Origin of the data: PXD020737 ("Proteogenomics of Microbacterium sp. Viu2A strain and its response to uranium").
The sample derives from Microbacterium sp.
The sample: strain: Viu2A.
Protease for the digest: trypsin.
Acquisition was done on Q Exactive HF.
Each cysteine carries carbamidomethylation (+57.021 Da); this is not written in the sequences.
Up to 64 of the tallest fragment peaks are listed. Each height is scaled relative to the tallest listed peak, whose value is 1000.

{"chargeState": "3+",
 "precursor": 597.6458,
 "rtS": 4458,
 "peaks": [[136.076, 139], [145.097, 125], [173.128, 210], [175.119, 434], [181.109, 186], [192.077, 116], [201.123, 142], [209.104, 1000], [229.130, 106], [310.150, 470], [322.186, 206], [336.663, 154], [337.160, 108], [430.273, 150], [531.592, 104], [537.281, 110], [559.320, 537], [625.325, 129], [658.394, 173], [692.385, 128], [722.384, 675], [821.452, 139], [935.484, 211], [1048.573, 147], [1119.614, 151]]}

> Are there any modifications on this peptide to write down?
No modifications to list.

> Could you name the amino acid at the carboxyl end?
It is arginine (R).

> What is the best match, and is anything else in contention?
TAHPGAHALNYVEAIAR
Confidence: firm

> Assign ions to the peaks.
175.119 → y1
430.273 → y4
559.320 → y5
658.394 → y6
821.452 → y7
935.484 → y8
1048.573 → y9
1119.614 → y10
310.150 → b3
336.663 → b7++
229.130 → y2-NH3
145.097 → a2
181.109 → internal AH-CO
209.104 → internal AH
322.186 → internal HAL
337.160 → internal GAHA
136.076 → Imm-Y

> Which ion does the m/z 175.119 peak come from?
m/z 175.119 is assigned as y1, that is, the last residue (R), charge 1+.